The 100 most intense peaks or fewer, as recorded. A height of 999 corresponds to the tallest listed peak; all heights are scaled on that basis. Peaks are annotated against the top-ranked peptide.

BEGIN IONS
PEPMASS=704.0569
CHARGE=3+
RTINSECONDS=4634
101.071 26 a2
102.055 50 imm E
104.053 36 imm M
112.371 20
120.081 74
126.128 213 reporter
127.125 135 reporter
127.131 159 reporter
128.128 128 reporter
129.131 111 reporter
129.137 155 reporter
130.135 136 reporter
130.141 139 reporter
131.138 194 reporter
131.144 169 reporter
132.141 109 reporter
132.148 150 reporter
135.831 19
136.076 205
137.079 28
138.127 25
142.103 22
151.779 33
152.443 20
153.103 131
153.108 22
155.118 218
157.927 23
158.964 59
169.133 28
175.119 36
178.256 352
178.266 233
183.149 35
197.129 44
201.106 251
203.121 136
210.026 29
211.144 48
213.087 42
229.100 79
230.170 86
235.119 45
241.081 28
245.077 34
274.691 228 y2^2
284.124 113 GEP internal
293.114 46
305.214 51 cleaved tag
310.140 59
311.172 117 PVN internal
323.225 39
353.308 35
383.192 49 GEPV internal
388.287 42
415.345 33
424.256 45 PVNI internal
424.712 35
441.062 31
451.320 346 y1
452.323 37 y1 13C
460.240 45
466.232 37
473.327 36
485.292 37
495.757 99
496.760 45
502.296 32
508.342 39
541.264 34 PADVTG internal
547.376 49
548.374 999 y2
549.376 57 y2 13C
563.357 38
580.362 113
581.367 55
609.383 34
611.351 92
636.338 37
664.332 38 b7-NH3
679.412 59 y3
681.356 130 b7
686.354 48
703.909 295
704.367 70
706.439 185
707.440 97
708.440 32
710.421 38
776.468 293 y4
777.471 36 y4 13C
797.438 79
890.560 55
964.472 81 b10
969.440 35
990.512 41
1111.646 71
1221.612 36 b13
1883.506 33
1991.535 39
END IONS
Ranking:
1. AGEPVNIPADVTGLPMPK[TMTpro]: fairly confident, 90%
Elemental formula: C88[13C]7H157N21[15N]2O28S; Precursor error: +1.1 ppm; Cleavages seen: 7 of 17; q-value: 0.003; From protein: Titin (Ttn, A2ASS6); Location: 17201-17218; Residues the ladder does not order: A1-I7, P8-D10, V11-G13

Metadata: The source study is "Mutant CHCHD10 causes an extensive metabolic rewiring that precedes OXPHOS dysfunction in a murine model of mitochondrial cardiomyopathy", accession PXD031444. Organism of origin: Mus musculus. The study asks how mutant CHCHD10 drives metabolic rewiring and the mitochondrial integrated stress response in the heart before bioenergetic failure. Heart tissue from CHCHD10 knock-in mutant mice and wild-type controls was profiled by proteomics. Experimental condition: material: heart. Cleaved with trypsin. Data were collected with HCD fragmentation on Orbitrap Fusion Lumos.